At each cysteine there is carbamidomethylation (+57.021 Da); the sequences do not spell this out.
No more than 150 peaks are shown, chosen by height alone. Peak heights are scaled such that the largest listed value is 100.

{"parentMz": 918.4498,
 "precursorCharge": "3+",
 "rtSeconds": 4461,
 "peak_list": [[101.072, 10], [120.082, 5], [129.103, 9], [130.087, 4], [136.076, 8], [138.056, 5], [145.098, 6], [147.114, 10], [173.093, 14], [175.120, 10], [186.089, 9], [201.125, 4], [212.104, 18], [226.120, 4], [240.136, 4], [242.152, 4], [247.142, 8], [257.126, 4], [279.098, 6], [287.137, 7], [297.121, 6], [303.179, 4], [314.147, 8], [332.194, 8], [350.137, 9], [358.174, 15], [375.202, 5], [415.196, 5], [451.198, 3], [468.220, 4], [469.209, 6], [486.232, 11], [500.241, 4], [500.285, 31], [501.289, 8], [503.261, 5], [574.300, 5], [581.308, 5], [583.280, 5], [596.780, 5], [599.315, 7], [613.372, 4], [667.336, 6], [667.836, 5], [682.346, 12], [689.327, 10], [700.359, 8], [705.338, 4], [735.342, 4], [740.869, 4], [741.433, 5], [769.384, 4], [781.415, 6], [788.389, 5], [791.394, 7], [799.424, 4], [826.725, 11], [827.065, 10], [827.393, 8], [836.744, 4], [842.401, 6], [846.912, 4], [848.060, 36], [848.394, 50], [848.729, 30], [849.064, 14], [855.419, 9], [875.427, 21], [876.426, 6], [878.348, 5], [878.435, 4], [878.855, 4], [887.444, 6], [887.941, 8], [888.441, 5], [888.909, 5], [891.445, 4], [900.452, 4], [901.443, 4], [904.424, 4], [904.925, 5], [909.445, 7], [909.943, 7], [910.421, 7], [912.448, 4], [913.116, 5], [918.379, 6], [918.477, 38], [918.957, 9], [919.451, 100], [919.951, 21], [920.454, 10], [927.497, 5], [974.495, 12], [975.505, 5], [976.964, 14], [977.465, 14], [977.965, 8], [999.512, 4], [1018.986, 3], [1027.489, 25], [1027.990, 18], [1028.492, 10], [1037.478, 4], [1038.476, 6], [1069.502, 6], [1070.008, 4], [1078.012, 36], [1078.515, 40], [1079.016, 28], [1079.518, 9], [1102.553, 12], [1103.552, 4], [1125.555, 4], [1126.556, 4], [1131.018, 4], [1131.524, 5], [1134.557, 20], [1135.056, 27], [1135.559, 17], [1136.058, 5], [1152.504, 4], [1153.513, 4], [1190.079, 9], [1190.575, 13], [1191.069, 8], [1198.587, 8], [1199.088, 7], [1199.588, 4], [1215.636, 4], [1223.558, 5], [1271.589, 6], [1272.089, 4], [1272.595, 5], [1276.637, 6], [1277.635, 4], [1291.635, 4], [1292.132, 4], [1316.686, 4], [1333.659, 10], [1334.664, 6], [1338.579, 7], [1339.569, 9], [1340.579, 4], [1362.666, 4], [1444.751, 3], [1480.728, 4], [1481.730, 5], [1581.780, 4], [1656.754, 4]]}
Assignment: ATGQQLTTN[Deamidated]GAQTFGPDHADQLPAGQK
Match confidence: 95%
Modifications: deamidation on N9; Calculated mass: 2752.3053 Da; Precursor error: +8.1 ppm; Matched intensity: 47%; Bond coverage: 17 of 26; Taxon: Homo sapiens; Measured neutral mass: 2752.328 Da
Peak annotations:
- 101.072: imm Q
- 120.082: imm F
- 129.103: y1-H2O
- 130.087: y1-NH3
- 145.098: a2
- 147.114: y1
- 173.093: b2
- 186.089: internal-GQ
- 212.104: b3-H2O
- 226.120: internal-PAG
- 242.152: internal-QL
- 257.126: internal-QQ
- 287.137: internal-TGQ
- 314.147: internal-GQQ
- 332.194: y3
- 358.174: b4
- 415.196: internal-TGQQ
- 468.220: b5-H2O
- 469.209: b5-NH3
- 486.232: b5
- 500.285: y5
- 501.289: y5 isotope
- 581.308: b6-H2O
- 599.315: b6
- 613.372: y6
- 667.336: y13 2+
- 667.836: y13 2+ isotope
- 700.359: b7
- 740.869: y14 2+
- 741.433: y7
- 791.394: y15 2+
- 846.912: y16-NH3 2+
- 855.419: y16 2+
- 912.448: precursor-H2O 3+
- 927.497: y9
- 976.964: y19 2+
- 977.465: y19 2+ isotope
- 977.965: y19 2+ 2nd isotope
- 1018.986: y20-NH3 2+
- 1027.489: y20 2+
- 1027.990: y20 2+ isotope
- 1028.492: y20 2+ 2nd isotope
- 1069.502: y21-NH3 2+
- 1070.008: y21-NH3 2+ isotope
- 1078.012: y21 2+
- 1078.515: y21 2+ isotope
- 1079.016: y21 2+ 2nd isotope
- 1079.518: y21 2+ 3rd isotope
- 1125.555: y22-H2O 2+
- 1134.557: y22 2+
- 1135.056: y22 2+ isotope
- 1135.559: y22 2+ 2nd isotope
- 1136.058: y22 2+ 3rd isotope
- 1190.079: y23-NH3 2+
- 1190.575: y23-NH3 2+ isotope
- 1191.069: y23-NH3 2+ 2nd isotope
- 1198.587: y23 2+
- 1199.088: y23 2+ isotope
- 1199.588: y23 2+ 2nd isotope
- 1276.637: y12
- 1277.635: y12 isotope
- 1333.659: y13
- 1334.664: y13 isotope
- 1480.728: y14
- 1481.730: y14 isotope
- 1581.780: y15

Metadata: Organism: Homo sapiens. Experimental condition: material: saliva; clinical group: healthy; fraction: 1. The protein sample was treated with trypsin for digestion. The technique used to fragment the peptides was HCD.